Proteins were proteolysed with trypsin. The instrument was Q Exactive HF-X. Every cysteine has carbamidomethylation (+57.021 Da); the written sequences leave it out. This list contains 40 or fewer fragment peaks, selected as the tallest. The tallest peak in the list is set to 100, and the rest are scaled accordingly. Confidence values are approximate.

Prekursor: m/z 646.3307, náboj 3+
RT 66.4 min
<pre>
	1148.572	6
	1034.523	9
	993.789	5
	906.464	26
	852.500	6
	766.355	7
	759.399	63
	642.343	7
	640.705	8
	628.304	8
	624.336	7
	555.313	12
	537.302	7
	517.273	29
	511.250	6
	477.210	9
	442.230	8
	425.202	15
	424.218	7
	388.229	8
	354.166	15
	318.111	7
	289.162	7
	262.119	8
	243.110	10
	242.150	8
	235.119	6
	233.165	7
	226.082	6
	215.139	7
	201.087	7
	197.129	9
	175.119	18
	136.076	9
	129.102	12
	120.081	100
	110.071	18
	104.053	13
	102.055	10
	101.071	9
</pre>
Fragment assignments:
* 101.07 = a1
* 102.06 = imm(E)
* 120.08 = imm(F)
* 175.12 = y1
* 201.09 = EA internal
* 242.15 = b2
* 243.11 = NQ internal
* 262.12 = FN internal
* 289.16 = y2
* 354.17 = b3-NH3
* 388.23 = y3
* 424.22 = b4-H2O
* 425.20 = b4-NH3
* 442.23 = b4
* 477.21 = SFNQ internal
* 517.27 = y4
* 537.30 = b5-H2O
* 555.31 = b5
* 624.34 = b6-H2O
* 628.30 = y5-H2O
* 642.34 = b6
* 759.40 = y6
* 906.46 = y7
* 1034.52 = y8
* 1148.57 = y9
First choice: QLEALSFNQFLEEVNR (0.99)
Elemental formula: C86H133N23O28
Theoretical neutral mass: 1935.9690 Da
Share of listed intensity explained: 77%
Backbone bonds with an ion: 12 of 15
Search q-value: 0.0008
Measured neutral mass: 1935.970 Da
Order not fixed by the main ion series: Q1-L2, E3-A4, L11-E12